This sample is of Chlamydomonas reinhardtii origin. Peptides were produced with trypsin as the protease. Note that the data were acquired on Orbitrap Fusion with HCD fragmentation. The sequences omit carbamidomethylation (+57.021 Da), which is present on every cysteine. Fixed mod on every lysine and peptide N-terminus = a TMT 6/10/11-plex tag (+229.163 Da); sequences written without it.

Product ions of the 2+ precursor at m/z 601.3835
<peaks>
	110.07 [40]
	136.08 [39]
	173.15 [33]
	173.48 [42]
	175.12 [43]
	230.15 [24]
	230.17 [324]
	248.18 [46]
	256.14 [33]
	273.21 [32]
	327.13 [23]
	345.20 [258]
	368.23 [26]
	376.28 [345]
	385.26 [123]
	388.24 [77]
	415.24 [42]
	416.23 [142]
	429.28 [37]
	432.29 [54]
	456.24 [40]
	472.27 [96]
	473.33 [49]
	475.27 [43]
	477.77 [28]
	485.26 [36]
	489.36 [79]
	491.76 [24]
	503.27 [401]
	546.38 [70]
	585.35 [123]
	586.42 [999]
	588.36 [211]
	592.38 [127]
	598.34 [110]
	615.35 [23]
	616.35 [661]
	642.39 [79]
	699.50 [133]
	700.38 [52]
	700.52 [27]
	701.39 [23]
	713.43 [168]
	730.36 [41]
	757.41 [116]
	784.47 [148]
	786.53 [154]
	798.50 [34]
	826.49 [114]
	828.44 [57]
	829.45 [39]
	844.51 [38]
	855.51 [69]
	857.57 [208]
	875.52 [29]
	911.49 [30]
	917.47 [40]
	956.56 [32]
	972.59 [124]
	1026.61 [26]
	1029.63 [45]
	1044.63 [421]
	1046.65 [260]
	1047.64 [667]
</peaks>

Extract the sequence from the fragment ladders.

The precursor m/z of 601.3835 at charge 2+ translates to a neutral mass of 1200.752 Da.

Start at 19.018 (water plus a proton) and follow the y series from the C-terminus:
y1 376.28: +357.26 = K(+229.16)
y2 489.36: +113.08 = L/I
y3 586.42: +97.06 = P
y4 699.50: +113.08 = L/I
y5 786.53: +87.03 = S
y6 857.57: +71.04 = A
Going from the last y ion to the whole peptide (MH+): 344.19 = D with the terminal +229.16

Start at 1.007 (a proton) and follow the b series from the N-terminus:
b1 345.20: +344.19 = D with the terminal +229.16
b2 416.23: +71.03 = A
b3 503.27: +87.04 = S
b4 616.35: +113.08 = L/I
b6 826.49: +210.14 = possibly L/I + P (order not shown)
Final b -> MH+ less water: 357.26 = K(+229.16)

Match: DASLPLK, calculated mass 1200.748 Da. The masses do not tell L from I, so that choice is not read from the ladders.

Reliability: confident, 99%
Ion assignments: 586.42: y3 | 616.35: b4 | 503.27: b3 | 376.28: y1 | 230.17: whole tag | 345.20: b1 | 588.36: a4 | 857.57: y6 | 786.53: y5 | 416.23: b2 | 699.50: y4 | 592.38: p-H2O++ | 385.26: y5-NH3++ | 826.49: b6 | 598.34: b4-H2O | 489.36: y2 | 388.24: a2 | 475.27: a3 | 429.28: y6++ | 485.26: b3-H2O | 798.50: a6